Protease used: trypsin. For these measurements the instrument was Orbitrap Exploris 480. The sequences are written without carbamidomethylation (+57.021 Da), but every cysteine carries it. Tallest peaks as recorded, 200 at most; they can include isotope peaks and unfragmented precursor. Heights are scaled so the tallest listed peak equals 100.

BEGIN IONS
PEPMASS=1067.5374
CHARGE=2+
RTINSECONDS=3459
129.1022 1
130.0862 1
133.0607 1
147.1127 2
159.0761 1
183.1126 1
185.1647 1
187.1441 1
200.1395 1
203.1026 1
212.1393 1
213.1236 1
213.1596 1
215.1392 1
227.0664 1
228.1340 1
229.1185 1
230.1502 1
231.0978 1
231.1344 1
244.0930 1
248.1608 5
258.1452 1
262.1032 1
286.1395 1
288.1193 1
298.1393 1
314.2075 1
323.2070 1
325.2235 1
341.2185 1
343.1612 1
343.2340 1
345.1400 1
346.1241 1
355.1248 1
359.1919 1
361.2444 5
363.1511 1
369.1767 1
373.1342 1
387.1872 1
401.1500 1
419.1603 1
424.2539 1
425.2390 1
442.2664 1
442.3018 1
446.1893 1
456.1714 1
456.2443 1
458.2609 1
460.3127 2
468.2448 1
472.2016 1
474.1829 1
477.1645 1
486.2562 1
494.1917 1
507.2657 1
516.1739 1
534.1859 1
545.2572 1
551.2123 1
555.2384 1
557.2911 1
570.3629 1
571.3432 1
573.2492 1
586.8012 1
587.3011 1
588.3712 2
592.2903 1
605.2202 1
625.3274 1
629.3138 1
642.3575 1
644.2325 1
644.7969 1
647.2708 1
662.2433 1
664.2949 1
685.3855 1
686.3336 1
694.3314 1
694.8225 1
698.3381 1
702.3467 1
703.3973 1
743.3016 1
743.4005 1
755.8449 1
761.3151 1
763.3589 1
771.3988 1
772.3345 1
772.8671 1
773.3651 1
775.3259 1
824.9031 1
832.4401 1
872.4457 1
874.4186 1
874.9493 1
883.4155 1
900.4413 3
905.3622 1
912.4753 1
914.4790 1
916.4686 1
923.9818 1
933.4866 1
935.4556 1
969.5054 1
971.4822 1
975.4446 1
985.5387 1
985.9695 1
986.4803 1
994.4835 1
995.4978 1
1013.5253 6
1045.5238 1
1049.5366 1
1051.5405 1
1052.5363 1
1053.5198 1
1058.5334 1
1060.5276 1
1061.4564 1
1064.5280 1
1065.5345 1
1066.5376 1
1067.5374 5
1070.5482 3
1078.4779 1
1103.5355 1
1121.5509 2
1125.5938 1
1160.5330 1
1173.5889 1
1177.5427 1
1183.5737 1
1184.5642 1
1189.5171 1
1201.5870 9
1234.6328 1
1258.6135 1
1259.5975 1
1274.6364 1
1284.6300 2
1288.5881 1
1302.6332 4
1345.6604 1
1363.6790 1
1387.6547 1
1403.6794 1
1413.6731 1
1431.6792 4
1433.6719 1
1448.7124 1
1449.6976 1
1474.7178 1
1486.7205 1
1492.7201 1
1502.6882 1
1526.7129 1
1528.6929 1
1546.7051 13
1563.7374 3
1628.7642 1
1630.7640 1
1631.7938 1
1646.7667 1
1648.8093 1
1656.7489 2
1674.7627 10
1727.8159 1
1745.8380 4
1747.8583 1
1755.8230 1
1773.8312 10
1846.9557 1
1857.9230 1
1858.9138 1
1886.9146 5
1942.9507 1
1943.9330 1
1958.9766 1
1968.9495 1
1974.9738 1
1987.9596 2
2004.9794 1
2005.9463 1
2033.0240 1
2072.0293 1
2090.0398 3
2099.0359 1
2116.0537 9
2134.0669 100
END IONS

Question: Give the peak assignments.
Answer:
129.1022,y1-H2O
130.0862,y1-NH3
147.1127,y1
159.0761,b2
185.1647,int(VL-CO)
187.1441,int(LT-CO)
200.1395,int(QV-CO)
203.1026,int(TE-CO)
213.1596,int(VL)
215.1392,int(LT)
228.1340,int(QV)
229.1185,int(EV)
230.1502,y2-H2O
231.0978,int(TE)
231.1344,y2-NH3
244.0930,int(DQ)
248.1608,y2
286.1395,int(GEV)
288.1193,b3
314.2075,int(VLT)
341.2185,int(QVL)
343.1612,int(DQV)
343.2340,y3-H2O
346.1241,int(TED)
355.1248,int(EDQ-H2O)
359.1919,a4
361.2444,y3
369.1767,b4-H2O
373.1342,int(EDQ)
387.1872,b4
419.1603,int(GMTE)
442.2664,int(QVLT)
442.3018,y4-H2O
456.2443,int(DQVL)
458.2609,a5
460.3127,y4
468.2448,b5-H2O
472.2016,int(EDQV)
474.1829,int(TEDQ)
477.1645,int(MTED)
486.2562,b5
507.2657,b9²⁺
570.3629,y5-H2O
571.3432,y5-NH3
588.3712,y5
592.2903,b11-H2O²⁺
625.3274,b6-NH3
642.3575,b6
685.3855,y6-H2O
703.3973,y6
743.4005,a7
771.3988,b7
832.4401,y7
872.4457,a8
883.4155,b8-NH3
900.4413,b8
916.4686,y8-NH3
923.9818,y16²⁺
933.4866,y8
935.4556,b17-NH3²⁺
985.9695,b18-NH3²⁺
994.4835,b18²⁺
1013.5253,b9
1052.5363,b10-H2O
1053.5198,b10-NH3
1058.5334,precursor-H2O²⁺
1064.5280,y9
1065.5345,y9 13C
1066.5376,y9 13C2
1067.5374,precursor²⁺
1070.5482,b10
1103.5355,y10-H2O
1121.5509,y10
1173.5889,a11
1183.5737,b11-H2O
1201.5870,b11
1234.6328,y11
1274.6364,a12
1284.6300,b12-H2O
1302.6332,b12
1345.6604,y12-H2O
1363.6790,y12
1403.6794,a13
1413.6731,b13-H2O
1431.6792,b13
1474.7178,y13-H2O
1492.7201,y13
1528.6929,b14-H2O
1546.7051,b14
1631.7938,y14-NH3
1646.7667,a15
1648.8093,y14
1656.7489,b15-H2O
1674.7627,b15
1745.8380,a16
1755.8230,b16-H2O
1773.8312,b16
1846.9557,y16
1858.9138,a17
1886.9146,b17
1958.9766,y17-NH3
1987.9596,b18
2033.0240,y18
2134.0669,precursor

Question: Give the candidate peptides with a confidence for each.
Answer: TGEVVREELGMTEDQVLTK
Probability: 0.99

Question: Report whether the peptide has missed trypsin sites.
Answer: Cleavage was missed after R6, for a total of 1.

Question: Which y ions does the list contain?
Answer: y1, y2, y3, y4, y5, y6, y7, y8, y9, y10, y11, y12, y13, y14, y16 and y18.

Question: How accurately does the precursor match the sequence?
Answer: Since the calculated m/z is 1067.5385, the error works out to -1.0 ppm.

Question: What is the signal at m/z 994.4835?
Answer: Identity of m/z 994.4835: b18²⁺ - the first 18 residues (TGEVVREELGMTEDQVLT), charge 2+.